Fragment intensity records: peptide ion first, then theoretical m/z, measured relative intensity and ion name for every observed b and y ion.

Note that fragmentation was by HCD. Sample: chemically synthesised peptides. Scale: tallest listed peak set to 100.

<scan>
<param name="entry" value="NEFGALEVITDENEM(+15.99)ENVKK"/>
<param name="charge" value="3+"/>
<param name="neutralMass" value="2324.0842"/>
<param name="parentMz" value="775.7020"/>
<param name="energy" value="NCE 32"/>
<mz>147.113 244.093 275.208 391.161 676.804 733.346 764.397 782.880 847.401 967.972 1007.483 1041.507 1136.525 1251.552 1352.600 1465.684 1564.752</mz>
<intensity>40.11 100.00 20.53 32.59 21.29 21.07 16.26 11.56 21.29 20.35 16.37 13.92 17.77 16.15 57.81 37.70 17.31</intensity>
<label>"y1" "b2" "y2" "b3" "y11++" "y12++" "y6" "y13++" "y14++" "y17++" "y8" "y18++" "y9" "y10" "y11" "y12" "y13"</label>
</scan>

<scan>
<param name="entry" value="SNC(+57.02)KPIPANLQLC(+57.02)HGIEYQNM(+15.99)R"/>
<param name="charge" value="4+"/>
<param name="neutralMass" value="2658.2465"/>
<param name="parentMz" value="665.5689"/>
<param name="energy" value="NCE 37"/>
<mz>175.119 202.082 294.134 322.154 350.676 362.113 364.163 399.202 434.721 436.197 485.227 490.208 491.742 548.284 564.256 582.267 587.261 653.977 662.282 699.340 700.345 718.824 727.319 782.853 797.397 839.395 856.362 868.435 896.417 931.935 969.446 980.462 982.477 1026.467 1095.562 1163.526 1323.557 1436.641</mz>
<intensity>35.42 69.24 10.57 9.76 2.54 59.67 8.23 26.81 8.09 32.47 3.97 20.53 9.16 6.54 30.54 45.83 64.75 2.97 24.13 3.81 100.00 21.07 41.04 9.12 5.82 20.84 49.00 20.97 12.28 13.40 12.83 11.55 24.13 52.05 3.13 24.34 12.94 6.78</intensity>
<label>"y1" "b2" "b5++" "y2" "b6++" "b3" "y5++" "b7++" "b8++" "y3" "y7++" "b4" "b9++" "b10++" "y4" "y9++" "b5" "y16+++" "y10++" "b18+++" "b6" "y11++" "y5" "y12++" "b7" "y13++" "y6" "b8" "y14++" "y15++" "y7" "y16++" "b9" "y8" "b10" "y9" "y10" "y11"</label>
</scan>

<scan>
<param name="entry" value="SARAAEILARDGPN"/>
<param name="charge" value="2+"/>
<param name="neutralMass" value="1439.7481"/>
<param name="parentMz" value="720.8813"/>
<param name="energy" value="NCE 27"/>
<mz>133.061 159.076 230.114 287.135 315.178 520.304 577.817 586.294 606.328 629.300 641.847 699.378 742.384 812.462 855.468 883.500 984.511 1055.548 1126.585</mz>
<intensity>9.62 1.22 100.00 0.98 3.95 4.95 44.29 4.88 1.86 2.26 1.47 2.13 3.01 1.95 5.15 1.54 1.53 1.39 4.16</intensity>
<label>"y1" "b2" "y2" "y3" "b3" "b10++" "b11++" "b6" "b12++" "y6" "y12++" "b7" "y7" "b8" "y8" "b9" "y9" "y10" "y11"</label>
</scan>